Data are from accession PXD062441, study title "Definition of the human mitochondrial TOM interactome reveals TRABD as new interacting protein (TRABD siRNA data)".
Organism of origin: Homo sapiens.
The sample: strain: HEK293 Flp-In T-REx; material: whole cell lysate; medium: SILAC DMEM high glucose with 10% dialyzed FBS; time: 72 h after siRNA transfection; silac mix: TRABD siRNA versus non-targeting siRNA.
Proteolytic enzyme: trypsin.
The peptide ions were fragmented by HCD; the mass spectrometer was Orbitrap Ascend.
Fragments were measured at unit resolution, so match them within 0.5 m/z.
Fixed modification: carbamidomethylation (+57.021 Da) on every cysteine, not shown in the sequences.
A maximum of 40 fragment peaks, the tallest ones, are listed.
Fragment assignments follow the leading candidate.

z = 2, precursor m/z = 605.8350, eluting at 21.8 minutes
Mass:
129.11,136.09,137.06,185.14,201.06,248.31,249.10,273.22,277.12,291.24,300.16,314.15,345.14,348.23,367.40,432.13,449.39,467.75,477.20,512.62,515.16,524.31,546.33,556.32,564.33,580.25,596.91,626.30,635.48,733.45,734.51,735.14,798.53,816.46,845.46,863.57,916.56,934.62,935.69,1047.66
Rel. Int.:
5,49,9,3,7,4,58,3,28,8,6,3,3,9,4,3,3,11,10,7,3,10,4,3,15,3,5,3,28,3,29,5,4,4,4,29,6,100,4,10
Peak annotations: 249.10 a2 | 273.22 y2-H2O | 277.12 b2 | 291.24 y2 | 348.23 b3 | 449.39 a4 | 467.75 y9++ | 477.20 b4 or y4 | 524.31 y10++ | 546.33 y5-H2O | 564.33 y5 | 596.91 precursor-H2O++ | 635.48 y6 | 734.51 y7 or b7 | 845.46 y8-H2O | 863.57 y8 | 916.56 y9-H2O | 934.62 y9 | 935.69 y9 M+1 | 1047.66 y10
Putative peptide: YLAEVASGEK[+8.0142]K[+8.0142]
Confidence in the match: very strong
Competing matches: none
Modifications: a heavy SILAC label on K10 and a heavy SILAC label on K11
Monoisotopic mass: 1209.6576 Da
Cleavages seen: 6 of 10
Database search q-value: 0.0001
Species: Homo sapiens
Precursor neutral mass: 1209.655 Da
Order not fixed by the main ion series: E4-V5, S7-E9